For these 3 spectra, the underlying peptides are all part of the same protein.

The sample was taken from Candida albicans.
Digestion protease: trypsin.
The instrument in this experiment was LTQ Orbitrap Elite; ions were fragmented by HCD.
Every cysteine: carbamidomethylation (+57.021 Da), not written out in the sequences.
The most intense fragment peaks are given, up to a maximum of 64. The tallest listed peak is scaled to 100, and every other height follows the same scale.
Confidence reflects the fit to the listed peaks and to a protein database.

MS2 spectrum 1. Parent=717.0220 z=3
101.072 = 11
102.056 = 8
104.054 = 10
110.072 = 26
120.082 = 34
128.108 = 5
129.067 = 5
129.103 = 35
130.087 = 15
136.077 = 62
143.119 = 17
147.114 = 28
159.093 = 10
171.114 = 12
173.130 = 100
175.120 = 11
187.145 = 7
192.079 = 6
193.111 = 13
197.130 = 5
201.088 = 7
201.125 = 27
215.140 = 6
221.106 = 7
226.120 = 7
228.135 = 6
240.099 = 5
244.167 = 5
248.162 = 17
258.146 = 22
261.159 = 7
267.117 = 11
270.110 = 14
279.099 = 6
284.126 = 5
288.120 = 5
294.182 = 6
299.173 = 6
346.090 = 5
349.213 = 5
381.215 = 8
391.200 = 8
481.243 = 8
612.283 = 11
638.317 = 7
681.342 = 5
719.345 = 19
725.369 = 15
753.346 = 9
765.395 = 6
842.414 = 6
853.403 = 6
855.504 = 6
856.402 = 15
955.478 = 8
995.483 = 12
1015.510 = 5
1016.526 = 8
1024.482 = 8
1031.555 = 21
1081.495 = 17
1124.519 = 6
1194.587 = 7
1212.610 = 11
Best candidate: LTHEMIMVLGGNDQTQSFK
Match probability: 99%
What each peak is: {"imm Q": 101.072, "imm E": 102.056, "imm M": 104.054, "imm H": 110.072, "imm F": 120.082, "y(1)-H2O": 129.103, "y(1)-NH3": 130.087, "y(1)": 147.114, "a(2)": 187.145, "b(2)-H2O": 197.130, "b(2)": 215.140, "internal LGG": 228.135, "y(2)": 294.182, "y(3)": 381.215, "b(4)": 481.243, "b(5)": 612.283, "y(12)-H2O++": 638.317, "b(6)": 725.369, "y(7)": 853.403, "b(7)": 856.402, "b(8)": 955.478, "y(9)": 1024.482, "y(10)": 1081.495, "y(11)": 1194.587}

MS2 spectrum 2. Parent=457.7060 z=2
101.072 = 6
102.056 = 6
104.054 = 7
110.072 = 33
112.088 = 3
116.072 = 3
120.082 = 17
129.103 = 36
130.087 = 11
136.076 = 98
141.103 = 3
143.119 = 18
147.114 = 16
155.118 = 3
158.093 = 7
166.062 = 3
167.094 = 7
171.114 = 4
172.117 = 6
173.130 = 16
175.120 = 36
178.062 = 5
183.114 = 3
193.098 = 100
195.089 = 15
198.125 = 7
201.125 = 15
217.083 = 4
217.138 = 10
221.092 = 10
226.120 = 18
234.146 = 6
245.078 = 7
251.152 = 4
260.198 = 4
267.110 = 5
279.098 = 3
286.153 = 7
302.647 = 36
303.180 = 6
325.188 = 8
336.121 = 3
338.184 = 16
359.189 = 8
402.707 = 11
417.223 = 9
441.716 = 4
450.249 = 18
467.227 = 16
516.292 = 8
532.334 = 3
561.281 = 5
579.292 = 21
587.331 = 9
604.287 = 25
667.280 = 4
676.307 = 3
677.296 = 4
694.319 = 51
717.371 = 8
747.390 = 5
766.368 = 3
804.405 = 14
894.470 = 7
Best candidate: GYDEFQR
Match probability: 99%
What each peak is: {"imm Q": 101.072, "imm E": 102.056, "imm R-NH3": 112.088, "imm F": 120.082, "imm Y": 136.076, "y(1)-NH3": 158.093, "y(1)": 175.120, "a(2)": 193.098, "internal DE-CO": 217.083, "b(2)": 221.092, "internal DE": 245.078, "internal YD": 279.098, "y(2)-NH3": 286.153, "y(2)": 303.180, "b(3)": 336.121, "y(3)": 450.249, "y(4)-H2O": 561.281, "y(4)": 579.292, "y(5)-H2O": 676.307, "y(5)-NH3": 677.296, "y(5)": 694.319}

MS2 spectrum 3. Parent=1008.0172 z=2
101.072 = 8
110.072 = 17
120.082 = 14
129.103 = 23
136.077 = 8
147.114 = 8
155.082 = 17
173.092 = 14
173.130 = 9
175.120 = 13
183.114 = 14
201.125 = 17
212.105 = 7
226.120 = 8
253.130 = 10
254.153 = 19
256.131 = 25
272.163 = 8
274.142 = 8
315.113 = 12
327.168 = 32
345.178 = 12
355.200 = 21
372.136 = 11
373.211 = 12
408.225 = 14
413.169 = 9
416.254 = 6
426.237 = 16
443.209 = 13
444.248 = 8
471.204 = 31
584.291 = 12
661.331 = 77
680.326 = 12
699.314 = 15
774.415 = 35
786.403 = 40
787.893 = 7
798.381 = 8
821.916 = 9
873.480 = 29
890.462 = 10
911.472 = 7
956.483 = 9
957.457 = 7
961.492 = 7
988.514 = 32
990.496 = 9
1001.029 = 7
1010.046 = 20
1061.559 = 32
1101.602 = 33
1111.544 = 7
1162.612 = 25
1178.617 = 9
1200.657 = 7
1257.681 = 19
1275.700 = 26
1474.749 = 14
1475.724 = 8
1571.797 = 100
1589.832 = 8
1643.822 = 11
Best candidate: VTATAPGCGVIDVLPNSTSR
Match probability: 99%
What each peak is: {"internal PG": 155.082, "internal TA": 173.092, "a(2)": 173.130, "y(1)": 175.120, "b(2)-H2O": 183.114, "b(2)": 201.125, "internal PN": 212.105, "internal APG": 226.120, "b(3)-H2O": 254.153, "internal TAT-H2O": 256.131, "b(3)": 272.163, "internal TAT": 274.142, "internal PGC": 315.113, "internal TAPG": 327.168, "internal TATA": 345.178, "b(4)-H2O": 355.200, "internal PGCG": 372.136, "b(4)": 373.211, "a(5)": 416.254, "b(5)-H2O": 426.237, "b(5)": 444.248, "internal PGCGV": 471.204, "internal PGCGVI": 584.291, "y(6)": 661.331, "y(7)": 774.415, "y(15)++": 786.403, "y(16)++": 821.916, "y(8)": 873.480, "y(9)": 988.514, "y(10)": 1101.602, "y(11)": 1200.657, "y(12)": 1257.681, "y(14)": 1474.749, "y(15)": 1571.797}

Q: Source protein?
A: 1-phosphatidylinositol 4-kinase (STT4, A0A1D8PTE0).